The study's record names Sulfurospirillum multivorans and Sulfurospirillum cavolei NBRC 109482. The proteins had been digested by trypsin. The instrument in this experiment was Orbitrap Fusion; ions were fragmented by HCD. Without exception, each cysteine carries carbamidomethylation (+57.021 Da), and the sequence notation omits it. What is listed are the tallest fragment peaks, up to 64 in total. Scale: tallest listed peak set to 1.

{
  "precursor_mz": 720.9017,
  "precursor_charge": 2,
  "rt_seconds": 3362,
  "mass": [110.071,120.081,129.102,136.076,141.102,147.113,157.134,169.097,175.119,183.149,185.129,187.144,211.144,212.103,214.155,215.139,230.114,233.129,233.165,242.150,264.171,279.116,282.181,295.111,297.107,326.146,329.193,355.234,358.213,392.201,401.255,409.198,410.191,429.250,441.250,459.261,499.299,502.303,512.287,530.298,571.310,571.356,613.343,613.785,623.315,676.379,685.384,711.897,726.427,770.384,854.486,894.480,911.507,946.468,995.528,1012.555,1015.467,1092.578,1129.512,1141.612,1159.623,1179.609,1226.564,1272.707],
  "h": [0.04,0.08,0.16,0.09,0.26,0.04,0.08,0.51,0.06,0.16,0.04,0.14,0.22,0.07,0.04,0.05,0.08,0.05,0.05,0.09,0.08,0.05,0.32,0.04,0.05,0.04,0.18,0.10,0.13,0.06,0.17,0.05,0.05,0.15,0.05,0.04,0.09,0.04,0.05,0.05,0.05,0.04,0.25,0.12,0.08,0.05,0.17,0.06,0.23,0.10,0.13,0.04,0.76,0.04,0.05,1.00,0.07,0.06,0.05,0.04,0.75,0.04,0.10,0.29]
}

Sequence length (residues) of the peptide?
14 residues.

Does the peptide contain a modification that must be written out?
No modifications to list.

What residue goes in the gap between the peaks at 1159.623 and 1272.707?
A residue mass of 113.084, that of leucine or isoleucine (L/I), matches the observed gap of 113.084.

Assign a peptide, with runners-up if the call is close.
APLFTGQINGIGPR
Confidence in the match: 0.99
Next best: none

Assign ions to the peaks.
| m/z | ion |
|---|---|
| 175.119 | y1 |
| 329.193 | y3 |
| 499.299 | y5 |
| 613.343 | y6 |
| 726.427 | y7 |
| 854.486 | y8 |
| 911.507 | y9 |
| 1012.555 | y10 |
| 1159.623 | y11 |
| 1272.707 | y12 |
| 685.384 | y13^2 |
| 169.097 | b2 |
| 282.181 | b3 |
| 429.250 | b4 |
| 530.298 | b5 |
| 894.480 | y9-17 |
| 995.528 | y10-17 |
| 1141.612 | y11-18 |
| 571.310 | y11-18^2 |
| 676.379 | y13-18^2 |
| 264.171 | b3-18 |
| 512.287 | b5-18 |
| 141.102 | a2 |
| 401.255 | a4 |
| 502.303 | a5 |
| 711.897 | prec-18^2 |
| 183.149 | PL-28 internal |
| 211.144 | PL internal |
| 214.155 | QI-28 internal |
| 242.150 | QI internal |
| 358.213 | PLF internal |
| 459.261 | PLFT internal |
| 120.081 | imm F |

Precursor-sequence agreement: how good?
Calculation gives m/z 720.9015, hence an error of +0.2 ppm.

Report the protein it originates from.
tRNA uridine 5-carboxymethylaminomethyl modification enzyme MnmG (mnmG, A0AA86E0B6, Sulfurospirillum multivorans), residues 259 to 272.